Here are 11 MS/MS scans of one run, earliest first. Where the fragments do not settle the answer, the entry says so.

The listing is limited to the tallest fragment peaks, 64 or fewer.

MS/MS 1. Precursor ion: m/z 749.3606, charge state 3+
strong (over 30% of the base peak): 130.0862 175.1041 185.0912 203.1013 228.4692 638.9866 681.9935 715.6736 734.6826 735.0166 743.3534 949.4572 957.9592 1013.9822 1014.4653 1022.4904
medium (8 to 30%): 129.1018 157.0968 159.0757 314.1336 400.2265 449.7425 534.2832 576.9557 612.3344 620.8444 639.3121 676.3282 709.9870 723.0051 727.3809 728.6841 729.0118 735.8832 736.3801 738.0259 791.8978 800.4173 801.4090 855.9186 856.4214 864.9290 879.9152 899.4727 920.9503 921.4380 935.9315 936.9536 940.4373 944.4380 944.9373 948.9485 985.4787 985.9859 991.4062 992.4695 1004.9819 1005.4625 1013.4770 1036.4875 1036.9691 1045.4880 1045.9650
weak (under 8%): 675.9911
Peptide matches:
#1 TTEGEEETESRVPGSTRPQR | probable
PTMs: none
Chemical formula: C89H148N30O38
Monoisotopic mass: 2245.0571 Da
Explained intensity: 53%
Protein's organism: Homo sapiens
Peak assignments: 175.1041 -> a2, 185.0912 -> b2-H2O, 203.1013 -> b2, 314.1336 -> b3-H2O, 400.2265 -> y3, 449.7425 -> y8++, 612.3344 -> y11-NH3++, 620.8444 -> y11++, 681.9935 -> y18+++, 715.6736 -> y19+++, 727.3809 -> y6-NH3, 735.8832 -> y13++, 736.3801 -> y13++ iso1, 743.3534 -> parent-H2O+++, 791.8978 -> y14-NH3++, 800.4173 -> y14++, 855.9186 -> y15-H2O++, 856.4214 -> y15-NH3++, 864.9290 -> y15++, 920.9503 -> y16-NH3++, 948.9485 -> y17-H2O++, 949.4572 -> y17-NH3++, 957.9592 -> y17++, 1013.4770 -> y18-H2O++, 1013.9822 -> y18-NH3++, 1022.4904 -> y18++, 1036.4875 -> b19++

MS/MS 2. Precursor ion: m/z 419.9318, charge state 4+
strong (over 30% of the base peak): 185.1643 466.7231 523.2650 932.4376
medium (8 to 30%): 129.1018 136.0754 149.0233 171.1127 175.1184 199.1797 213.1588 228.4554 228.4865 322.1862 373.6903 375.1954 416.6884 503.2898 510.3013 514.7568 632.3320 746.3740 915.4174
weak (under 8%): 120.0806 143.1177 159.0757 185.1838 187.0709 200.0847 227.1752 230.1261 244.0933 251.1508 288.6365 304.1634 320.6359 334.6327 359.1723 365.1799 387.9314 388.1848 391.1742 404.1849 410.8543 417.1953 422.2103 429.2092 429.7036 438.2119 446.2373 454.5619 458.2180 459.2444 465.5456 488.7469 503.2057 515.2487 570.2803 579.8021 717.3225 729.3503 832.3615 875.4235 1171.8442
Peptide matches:
#1 HM[+15.9949]M[+15.9949]YHLDGNSHFR | probable
PTMs: oxidation on M2 and oxidation on M3
Chemical formula: C71H101N23O21S2
Monoisotopic mass: 1675.6984 Da
Explained intensity: 12%
Protein's organism: Homo sapiens
Peak assignments: 120.0806 -> immonium F, 136.0754 -> immonium Y, 175.1184 -> y1, 230.1261 -> y3++, 322.1862 -> y2, 359.1723 -> y6++, 416.6884 -> y7++, 459.2444 -> y3, 832.3615 -> y7
Probable second peptide in the scan: VLIGENEKAER, 3+, precursor 419.90. Ions: 213.1588 -> b2, 375.1954 -> y3, 503.2898 -> y4, 632.3320 -> y5, 746.3740 -> y6, 875.4235 -> y7, 932.4376 -> y8

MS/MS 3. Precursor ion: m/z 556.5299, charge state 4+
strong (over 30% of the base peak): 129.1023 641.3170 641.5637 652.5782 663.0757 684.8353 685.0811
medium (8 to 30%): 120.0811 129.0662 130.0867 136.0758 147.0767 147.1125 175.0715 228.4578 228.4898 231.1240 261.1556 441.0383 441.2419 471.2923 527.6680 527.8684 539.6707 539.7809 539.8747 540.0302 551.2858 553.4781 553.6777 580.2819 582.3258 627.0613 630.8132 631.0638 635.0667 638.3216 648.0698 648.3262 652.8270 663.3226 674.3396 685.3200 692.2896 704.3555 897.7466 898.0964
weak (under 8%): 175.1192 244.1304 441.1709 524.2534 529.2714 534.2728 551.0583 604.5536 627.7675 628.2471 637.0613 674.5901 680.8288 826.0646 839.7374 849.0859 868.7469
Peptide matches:
#1 KHFEEHNSMNELKQPINK | probable
PTMs: none
Chemical formula: C96H151N29O30S
Monoisotopic mass: 2222.0902 Da
Explained intensity: 17%
Peak assignments: 120.0811 -> immonium F, 129.1023 -> y1-H2O, 130.0867 -> y1-NH3, 147.1125 -> y1, 244.1304 -> y2-NH3, 261.1556 -> y2, 471.2923 -> y4, 582.3258 -> y5-NH3, 627.7675 -> b10++, 692.2896 -> b11++

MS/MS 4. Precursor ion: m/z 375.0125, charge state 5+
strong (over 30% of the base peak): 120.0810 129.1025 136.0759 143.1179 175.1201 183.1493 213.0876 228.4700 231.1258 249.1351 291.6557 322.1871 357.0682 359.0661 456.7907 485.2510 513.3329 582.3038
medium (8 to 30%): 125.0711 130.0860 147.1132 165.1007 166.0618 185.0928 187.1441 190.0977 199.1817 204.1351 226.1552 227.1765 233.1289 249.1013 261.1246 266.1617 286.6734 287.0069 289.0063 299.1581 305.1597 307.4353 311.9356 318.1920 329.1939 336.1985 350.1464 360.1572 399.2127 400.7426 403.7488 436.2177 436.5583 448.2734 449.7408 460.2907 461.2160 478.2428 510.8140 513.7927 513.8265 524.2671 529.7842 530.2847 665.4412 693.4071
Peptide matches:
#1 KHPDFPKKPLTPYFR | probable
PTMs: none
Chemical formula: C91H135N23O20
Monoisotopic mass: 1870.0254 Da
Explained intensity: 40%
Protein's organism: Homo sapiens
Peak assignments: 120.0810 -> immonium F, 125.0711 -> b2-NH3++, 136.0759 -> immonium Y, 175.1201 -> y1, 249.1351 -> b2-NH3, 266.1617 -> b2, 291.6557 -> y4++, 305.1597 -> y2-NH3, 322.1871 -> y2, 350.1464 -> int(HPD), 360.1572 -> int(PDF), 461.2160 -> b4-NH3, 478.2428 -> b4, 485.2510 -> y3, 582.3038 -> y4

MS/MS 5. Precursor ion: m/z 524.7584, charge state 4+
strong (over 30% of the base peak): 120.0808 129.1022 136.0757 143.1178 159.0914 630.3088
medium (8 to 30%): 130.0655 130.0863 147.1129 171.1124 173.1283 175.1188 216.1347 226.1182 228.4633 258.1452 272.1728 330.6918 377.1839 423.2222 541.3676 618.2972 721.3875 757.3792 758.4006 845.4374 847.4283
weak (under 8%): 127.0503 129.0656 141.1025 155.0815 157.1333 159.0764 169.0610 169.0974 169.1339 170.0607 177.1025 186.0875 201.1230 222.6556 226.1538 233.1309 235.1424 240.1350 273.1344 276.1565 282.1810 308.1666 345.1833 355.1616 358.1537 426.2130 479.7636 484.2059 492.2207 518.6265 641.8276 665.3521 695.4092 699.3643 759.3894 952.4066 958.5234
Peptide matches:
#1 GLKDM[+15.9949]GYGNWISKPQEEK | secure
PTMs: oxidation on M5
Chemical formula: C92H142N24O30S
Monoisotopic mass: 2095.0044 Da
Explained intensity: 64%
Protein's organism: Homo sapiens
Peak assignments: 129.1022 -> y1-H2O, 130.0655 -> y2-NH3++, 130.0863 -> y1-NH3, 136.0757 -> immonium Y, 141.1025 -> b3-H2O++, 143.1178 -> a2, 147.1129 -> y1, 159.0914 -> immonium W, 171.1124 -> b2, 173.1283 -> int(IS-CO), 201.1230 -> int(IS), 216.1347 -> int(SK), 226.1182 -> int(PQ), 226.1538 -> int(KP), 258.1452 -> y2-H2O, 276.1565 -> y2, 282.1810 -> b3-NH3, 355.1616 -> int(PQE), 358.1537 -> int(GNW), 423.2222 -> y7++, 479.7636 -> y8++, 484.2059 -> int(PQEE), 618.2972 -> b6, 630.3088 -> y5, 758.4006 -> y6, 845.4374 -> y7, 952.4066 -> b9, 958.5234 -> y8

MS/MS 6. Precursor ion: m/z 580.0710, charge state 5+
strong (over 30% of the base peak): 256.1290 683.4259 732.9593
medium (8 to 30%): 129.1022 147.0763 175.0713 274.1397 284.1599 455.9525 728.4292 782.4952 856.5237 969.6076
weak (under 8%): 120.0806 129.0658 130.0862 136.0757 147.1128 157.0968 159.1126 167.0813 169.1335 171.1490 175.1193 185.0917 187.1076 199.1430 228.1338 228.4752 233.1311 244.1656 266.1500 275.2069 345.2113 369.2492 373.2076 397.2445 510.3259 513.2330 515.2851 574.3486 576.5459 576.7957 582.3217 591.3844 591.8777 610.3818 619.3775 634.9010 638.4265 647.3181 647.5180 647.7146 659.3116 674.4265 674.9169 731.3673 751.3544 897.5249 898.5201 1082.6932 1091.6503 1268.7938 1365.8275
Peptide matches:
#1 KTAHNSEAADLEESFNEHELEPSSPK | uncertain
Peak assignments: 120.0806 -> immonium F, 129.1022 -> y1-H2O, 130.0862 -> y1-NH3, 147.1128 -> y1, 157.0968 -> y3-H2O++, 244.1656 -> y2, 284.1599 -> b3-NH3, 513.2330 -> b10++, 515.2851 -> y5
Probable second peptide in the scan: SSVVPSVILKPENIKK, 3+, precursor 580.02. Ions: 175.0713 -> b2, 274.1397 -> b3, 275.2069 -> y2, 373.2076 -> b4, 728.4292 -> y6, 856.5237 -> y7, 969.6076 -> y8, 1082.6932 -> y9, 1268.7938 -> y11

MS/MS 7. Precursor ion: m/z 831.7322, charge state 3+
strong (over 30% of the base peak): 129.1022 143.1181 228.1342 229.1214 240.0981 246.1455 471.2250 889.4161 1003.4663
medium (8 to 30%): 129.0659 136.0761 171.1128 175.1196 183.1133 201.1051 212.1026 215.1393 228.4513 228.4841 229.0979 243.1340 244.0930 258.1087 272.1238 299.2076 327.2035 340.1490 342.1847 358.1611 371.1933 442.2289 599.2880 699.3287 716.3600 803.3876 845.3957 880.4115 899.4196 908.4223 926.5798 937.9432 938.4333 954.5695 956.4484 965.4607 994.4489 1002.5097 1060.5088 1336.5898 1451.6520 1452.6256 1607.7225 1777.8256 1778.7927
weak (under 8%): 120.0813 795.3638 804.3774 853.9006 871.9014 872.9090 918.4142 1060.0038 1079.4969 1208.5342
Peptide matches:
#1 AVGVDGAEKKEDYNETAPMLEQV | secure
PTMs: none
Chemical formula: C106H169N27O40S
Monoisotopic mass: 2492.1741 Da
Explained intensity: 66%
Protein's organism: Homo sapiens
Peak assignments: 129.0659 -> int(GA), 136.0761 -> immonium Y, 143.1181 -> a2, 171.1128 -> b2, 215.1393 -> int(LE-CO), 228.1342 -> b3, 229.1214 -> y2-NH3, 240.0981 -> int(EQ-H2O), 243.1340 -> int(LE), 244.0930 -> int(NE), 246.1455 -> y2, 258.1087 -> int(EQ), 272.1238 -> int(GVD), 299.2076 -> a4, 327.2035 -> b4, 342.1847 -> int(PML), 358.1611 -> y3-NH3, 371.1933 -> int(LEQ), 442.2289 -> b5, 471.2250 -> int(PMLE), 599.2880 -> int(PMLEQ), 699.3287 -> b8, 716.3600 -> y6, 853.9006 -> b16++, 880.4115 -> b17-H2O++, 889.4161 -> b17++, 937.9432 -> b18++, 994.4489 -> b19-H2O++, 1003.4663 -> b19++, 1060.0038 -> b20++, 1060.5088 -> b20++ iso1, 1777.8256 -> b17

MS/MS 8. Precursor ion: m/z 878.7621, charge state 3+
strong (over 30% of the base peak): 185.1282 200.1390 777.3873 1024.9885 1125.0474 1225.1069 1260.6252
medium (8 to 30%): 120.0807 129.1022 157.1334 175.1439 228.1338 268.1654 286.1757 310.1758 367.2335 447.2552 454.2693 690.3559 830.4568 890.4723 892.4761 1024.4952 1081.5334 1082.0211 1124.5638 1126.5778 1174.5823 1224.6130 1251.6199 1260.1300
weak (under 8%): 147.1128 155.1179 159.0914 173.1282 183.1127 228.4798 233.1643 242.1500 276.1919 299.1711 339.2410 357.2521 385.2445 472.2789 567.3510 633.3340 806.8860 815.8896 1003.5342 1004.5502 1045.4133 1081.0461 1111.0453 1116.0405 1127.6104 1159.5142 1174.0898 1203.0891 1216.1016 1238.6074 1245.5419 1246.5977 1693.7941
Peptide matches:
#1 NLADATIEINTDDNLEPELKDYK | probable
PTMs: none
Chemical formula: C113H180N28O44
Monoisotopic mass: 2633.2708 Da
Explained intensity: 31%
Protein's organism: Homo sapiens
Peak assignments: 129.1022 -> y1-H2O, 147.1128 -> y1, 200.1390 -> a2, 228.1338 -> b2, 268.1654 -> int(ATI-H2O), 286.1757 -> int(ATI), 299.1711 -> b3, 310.1758 -> y2, 892.4761 -> y7, 1111.0453 -> y19++, 1251.6199 -> y22-H2O++, 1260.6252 -> y22++, 1693.7941 -> y14

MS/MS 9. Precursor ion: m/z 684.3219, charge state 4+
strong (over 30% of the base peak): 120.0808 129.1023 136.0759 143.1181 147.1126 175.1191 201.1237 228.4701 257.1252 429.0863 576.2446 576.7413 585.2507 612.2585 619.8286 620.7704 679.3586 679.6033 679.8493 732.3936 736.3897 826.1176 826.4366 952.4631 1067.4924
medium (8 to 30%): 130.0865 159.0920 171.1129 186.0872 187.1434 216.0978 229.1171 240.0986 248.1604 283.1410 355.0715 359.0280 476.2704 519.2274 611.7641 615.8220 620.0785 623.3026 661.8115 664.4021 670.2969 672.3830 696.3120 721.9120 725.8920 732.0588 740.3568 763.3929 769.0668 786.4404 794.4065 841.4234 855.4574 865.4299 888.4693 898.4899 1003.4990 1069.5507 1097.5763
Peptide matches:
#1 QYSHHSSVQDAVSQLDSELM[+15.9949]DITK | secure
PTMs: oxidation on M20
Chemical formula: C114H180N32O44S
Monoisotopic mass: 2733.2552 Da
Explained intensity: 42%
Protein's organism: Homo sapiens
Peak assignments: 129.1023 -> y1-H2O, 130.0865 -> y1-NH3, 136.0759 -> immonium Y, 147.1126 -> y1, 248.1604 -> y2, 476.2704 -> y4, 519.2274 -> b9-NH3++, 576.2446 -> b10-H2O++, 576.7413 -> b10-NH3++, 585.2507 -> b10++, 611.7641 -> b11-H2O++, 612.2585 -> b11-NH3++, 620.7704 -> b11++, 623.3026 -> y5, 670.2969 -> b12++, 736.3897 -> y6, 740.3568 -> y20+++, 865.4299 -> y7, 888.4693 -> y8-CH4SO, 952.4631 -> y8, 1003.4990 -> y9-CH4SO, 1067.4924 -> y9

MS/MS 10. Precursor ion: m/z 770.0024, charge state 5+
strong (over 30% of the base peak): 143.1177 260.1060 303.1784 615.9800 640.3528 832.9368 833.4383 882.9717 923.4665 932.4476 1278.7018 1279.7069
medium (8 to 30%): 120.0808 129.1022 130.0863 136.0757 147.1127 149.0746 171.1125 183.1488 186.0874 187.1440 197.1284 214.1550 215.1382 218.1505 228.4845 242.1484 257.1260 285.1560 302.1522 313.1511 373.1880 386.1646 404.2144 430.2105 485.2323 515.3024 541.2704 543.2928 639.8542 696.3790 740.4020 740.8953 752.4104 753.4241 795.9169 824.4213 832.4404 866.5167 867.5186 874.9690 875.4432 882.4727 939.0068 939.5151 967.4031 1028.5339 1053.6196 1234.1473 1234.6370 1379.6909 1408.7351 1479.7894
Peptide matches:
#1 LTSTAGVQEELHLPLNSPLPGSELTKEPFRWDQR | uncertain
Peak assignments: 120.0808 -> immonium F, 187.1440 -> a2, 197.1284 -> b2-H2O, 215.1382 -> b2, 303.1784 -> y2, 615.9800 -> y15+++, 740.4020 -> b8-H2O, 923.4665 -> y15++, 1028.5339 -> y17++, 1234.1473 -> y21++
Probable second peptide in the scan: GIMQLVGQAEPESVLLVHGEAK, 3+, precursor 769.08. Ions: 147.1127 -> y1, 171.1125 -> b2, 218.1505 -> y2, 302.1522 -> b3, 404.2144 -> y4, 430.2105 -> b4, 541.2704 -> y5, 543.2928 -> b5, 753.4241 -> y7, 1278.7018 -> y12

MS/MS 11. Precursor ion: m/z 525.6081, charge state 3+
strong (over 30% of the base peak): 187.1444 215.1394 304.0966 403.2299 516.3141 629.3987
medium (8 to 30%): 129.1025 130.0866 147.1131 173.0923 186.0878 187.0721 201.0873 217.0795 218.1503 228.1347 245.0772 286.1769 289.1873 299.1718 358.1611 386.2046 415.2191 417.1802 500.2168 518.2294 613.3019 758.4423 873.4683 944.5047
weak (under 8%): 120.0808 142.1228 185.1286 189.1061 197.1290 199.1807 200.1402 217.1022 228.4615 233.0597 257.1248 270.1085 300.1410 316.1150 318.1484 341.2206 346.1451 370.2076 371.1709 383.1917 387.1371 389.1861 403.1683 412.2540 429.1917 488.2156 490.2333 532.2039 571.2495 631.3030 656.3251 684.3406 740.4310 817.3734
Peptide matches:
#1 TIAECLADELINAAK | secure
PTMs: none
Chemical formula: C67H115N17O24S
Monoisotopic mass: 1573.8022 Da
Explained intensity: 89%
Protein's organism: Homo sapiens
Peak assignments: 129.1025 -> y1-H2O, 130.0866 -> y1-NH3, 147.1131 -> y1, 173.0923 -> int(AE-CO), 185.1286 -> int(IA), 186.0878 -> int(NA), 187.0721 -> int(AD), 187.1444 -> a2, 189.1061 -> int(CL-CO), 197.1290 -> b2-H2O, 200.1402 -> y2-H2O, 201.0873 -> int(AE), 215.1394 -> b2, 217.1022 -> int(CL), 218.1503 -> y2, 228.1347 -> int(IN), 233.0597 -> int(EC), 245.0772 -> int(DE), 257.1248 -> int(NAA), 286.1769 -> b3, 289.1873 -> y3, 299.1718 -> int(INA), 304.0966 -> int(AEC), 316.1150 -> int(ADE), 341.2206 -> int(LIN), 346.1451 -> int(ECL), 358.1611 -> int(DEL), 370.2076 -> int(INAA), 386.2046 -> y4-NH3, 403.1683 -> int(CLAD), 403.2299 -> y4, 412.2540 -> int(LINA), 415.2191 -> b4, 417.1802 -> int(IAEC), 490.2333 -> a5, 500.2168 -> b5-H2O, 516.3141 -> y5, 518.2294 -> b5, 613.3019 -> b6-H2O, 629.3987 -> y6, 684.3406 -> b7-H2O, 740.4310 -> y7-H2O, 758.4423 -> y7, 817.3734 -> b8, 873.4683 -> y8, 944.5047 -> y9

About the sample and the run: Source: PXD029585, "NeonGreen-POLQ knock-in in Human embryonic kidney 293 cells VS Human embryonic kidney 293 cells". Source species: Homo sapiens. Recorded for this sample: strain: HEK-293T; material: nuclear extract; extract: mNeonGreen-Trap immunoprecipitation. Proteolysis was carried out with trypsin. Spectra from Orbitrap Exploris 480, fragmentation method HCD.